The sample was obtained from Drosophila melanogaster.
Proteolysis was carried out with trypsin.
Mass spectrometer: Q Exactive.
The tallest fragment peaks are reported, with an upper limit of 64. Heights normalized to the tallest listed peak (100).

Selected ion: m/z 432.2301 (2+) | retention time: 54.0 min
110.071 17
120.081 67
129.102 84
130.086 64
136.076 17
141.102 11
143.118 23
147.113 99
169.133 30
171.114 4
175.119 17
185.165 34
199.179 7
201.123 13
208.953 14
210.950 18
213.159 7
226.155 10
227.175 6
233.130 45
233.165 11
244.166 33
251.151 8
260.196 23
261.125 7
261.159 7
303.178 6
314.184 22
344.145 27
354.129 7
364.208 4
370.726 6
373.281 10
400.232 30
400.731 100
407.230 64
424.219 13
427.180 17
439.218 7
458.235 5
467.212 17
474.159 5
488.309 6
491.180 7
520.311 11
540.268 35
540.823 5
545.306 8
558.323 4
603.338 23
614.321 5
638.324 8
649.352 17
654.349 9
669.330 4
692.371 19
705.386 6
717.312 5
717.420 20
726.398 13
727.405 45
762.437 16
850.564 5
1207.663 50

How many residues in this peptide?
It has 7 residues.

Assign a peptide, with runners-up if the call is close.
* M[+15.9949]LDDLIK (very high, 99%)

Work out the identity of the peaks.
y1+ (147.113); y2+ (260.196); y3+ (373.281); y4+ (488.309); y5+ (603.338); b2+ (261.125); b4+ (491.180); y1-H2O+ (129.102); y1-NH3+ (130.086); b4-CH4SO+ (427.180); b5-CH4SO+ (540.268); a2+ (233.130); precursor-CH4SO++ (400.232); int. LDD (344.145)

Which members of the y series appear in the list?
y1, y2, y3, y4 and y5.

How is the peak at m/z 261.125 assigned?
The identity of the m/z 261.125 peak is b2+: the first 2 residues (ML), charge 1+.

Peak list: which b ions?
b2 and b4.

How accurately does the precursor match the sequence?
Against the calculated m/z of 432.2308, the error is -1.6 ppm.